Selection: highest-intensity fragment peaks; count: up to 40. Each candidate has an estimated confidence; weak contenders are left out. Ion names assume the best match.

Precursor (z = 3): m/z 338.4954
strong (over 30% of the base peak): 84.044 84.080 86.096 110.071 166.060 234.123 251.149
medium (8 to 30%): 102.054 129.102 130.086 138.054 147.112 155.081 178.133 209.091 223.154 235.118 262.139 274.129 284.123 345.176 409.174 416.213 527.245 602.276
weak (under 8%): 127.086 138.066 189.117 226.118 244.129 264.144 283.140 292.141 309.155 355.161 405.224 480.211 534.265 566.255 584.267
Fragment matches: 147.112 y1, 262.139 y2, 409.174 y3, 480.211 y4, 251.149 b2, 405.224 b4, 534.265 b5, 129.102 y1-H2O, 130.086 y1-NH3, 244.129 y2-H2O, 345.176 y3-CH4SO, 416.213 y4-CH4SO, 602.276 y6-CH4SO, 223.154 a2, 127.086 PG-CO internal, 155.081 PG internal, 235.118 HP internal, 284.123 PGE internal, 292.141 HPG internal, 355.161 PGEA internal, 84.044 imm(E-H2O), 84.080 imm(K-NH3), 86.096 imm(L/I), 102.054 imm(E), 110.071 imm(H)
Assignment: IHPGEAM[Oxidation]DK (confidence 0.99)
Mods: oxidation on M7
Formula: C42H68N12O15S
Theoretical neutral mass: 1012.4648 Da
Precursor mass error: -0.4 ppm
Share of listed intensity explained: 75%
Neutral mass: 1012.464 Da
Order taken from the database: I1-H2, P3-G4

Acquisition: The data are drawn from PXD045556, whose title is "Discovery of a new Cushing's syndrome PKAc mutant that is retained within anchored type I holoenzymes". Species listed for the study: Escherichia coli and Homo sapiens. Recorded for this sample: material: purified recombinant PKA catalytic subunit; genotype: PKAc W196G; method: nano-LC C18, Orbitrap Fusion, HCD DDA.